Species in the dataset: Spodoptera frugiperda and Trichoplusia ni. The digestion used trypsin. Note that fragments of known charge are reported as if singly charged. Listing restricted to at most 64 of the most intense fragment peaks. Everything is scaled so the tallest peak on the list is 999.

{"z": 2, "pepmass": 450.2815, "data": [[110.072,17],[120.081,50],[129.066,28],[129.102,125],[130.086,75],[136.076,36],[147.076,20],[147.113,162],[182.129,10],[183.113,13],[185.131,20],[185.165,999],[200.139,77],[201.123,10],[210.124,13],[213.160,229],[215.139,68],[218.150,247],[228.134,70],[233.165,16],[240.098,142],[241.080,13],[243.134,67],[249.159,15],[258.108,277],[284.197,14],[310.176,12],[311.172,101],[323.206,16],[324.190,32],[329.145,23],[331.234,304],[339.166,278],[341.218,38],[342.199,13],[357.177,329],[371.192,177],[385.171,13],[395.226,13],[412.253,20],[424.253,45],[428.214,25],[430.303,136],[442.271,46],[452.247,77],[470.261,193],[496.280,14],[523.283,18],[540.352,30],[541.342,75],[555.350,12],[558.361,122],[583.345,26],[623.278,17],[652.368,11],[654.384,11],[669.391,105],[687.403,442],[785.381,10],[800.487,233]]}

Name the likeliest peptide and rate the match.
VLEQVIAK
How sure: 0.99
Could also be: none close

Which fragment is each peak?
[(185.165, "a2"), (687.403, "y6"), (357.177, "int EQV"), (331.234, "y3"), (339.166, "int EQV-H2O"), (258.108, "int EQ"), (218.150, "y2"), (800.487, "y7"), (213.160, "b2"), (470.261, "b4"), (371.192, "int LEQ"), (147.113, "y1"), (240.098, "int EQ-H2O"), (430.303, "y4"), (129.102, "y1-H2O"), (558.361, "y5"), (669.391, "y6-H2O"), (452.247, "b4-H2O"), (200.139, "y2-H2O"), (130.086, "y1-NH3"), (228.134, "int QV"), (215.139, "int LE-CO"), (243.134, "int LE"), (341.218, "int QVI"), (324.190, "b3-H2O"), (412.253, "int QVIA"), (284.197, "int VIA"), (342.199, "b3"), (201.123, "y2-NH3")]

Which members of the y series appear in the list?
y1, y2, y3, y4, y5, y6 and y7.

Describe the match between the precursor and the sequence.
From the calculated m/z, 450.2817, an error of -0.4 ppm follows.